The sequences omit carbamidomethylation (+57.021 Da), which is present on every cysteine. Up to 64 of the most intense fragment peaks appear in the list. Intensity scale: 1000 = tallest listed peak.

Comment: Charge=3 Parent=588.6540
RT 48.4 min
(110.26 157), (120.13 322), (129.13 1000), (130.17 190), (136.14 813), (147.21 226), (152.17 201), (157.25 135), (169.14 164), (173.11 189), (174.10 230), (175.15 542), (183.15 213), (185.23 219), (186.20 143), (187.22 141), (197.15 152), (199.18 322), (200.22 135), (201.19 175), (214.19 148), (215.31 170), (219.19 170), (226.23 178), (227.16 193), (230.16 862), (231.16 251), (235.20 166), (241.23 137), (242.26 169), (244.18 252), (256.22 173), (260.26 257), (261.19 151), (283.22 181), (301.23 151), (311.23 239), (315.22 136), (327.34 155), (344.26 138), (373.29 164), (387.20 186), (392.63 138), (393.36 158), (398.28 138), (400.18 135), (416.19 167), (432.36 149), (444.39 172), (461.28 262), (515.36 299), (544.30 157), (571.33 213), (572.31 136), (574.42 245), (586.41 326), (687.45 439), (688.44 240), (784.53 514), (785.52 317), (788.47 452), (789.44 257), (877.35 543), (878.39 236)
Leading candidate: KLW(kyn)SDQDVTTAAALLK
ID confidence: 85%
Could also be: none
Elemental formula: C78H130N20O26; Calculated monoisotopic mass: 1762.9465 Da; Mass error: -3.6 ppm; Intensity explained: 33%; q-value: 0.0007; Species: Escherichia coli; Measured neutral mass: 1762.940 Da
Interpreted peaks:
- y(1)-H2O, 129.13
- y(1), 147.21
- a(2), 214.19
- b(2) or y(2)-H2O, 242.26
- y(2) or b(4)++, 260.26
- y(7)++, 344.26
- y(3), 373.29
- b(3), 432.36
- y(4) or y(9)++, 444.39
- y(5), 515.36
- y(6), 586.41
- y(7), 687.45
- y(7) isotope, 688.44
- y(8), 788.47
- y(8) isotope, 789.44
- b(7), 877.35
- b(7) isotope, 878.39

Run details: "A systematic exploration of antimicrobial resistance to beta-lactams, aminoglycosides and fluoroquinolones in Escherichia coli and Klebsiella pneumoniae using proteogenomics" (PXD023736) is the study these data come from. Sample from Escherichia coli. Conditions of this sample: material: cell pellet; medium: Mueller-Hinton II broth; time: overnight culture. Digestion enzyme: trypsin. Mass spectrometer Orbitrap Fusion Lumos, fragmentation HCD. The fragment scans are low resolution (about ±0.5 m/z).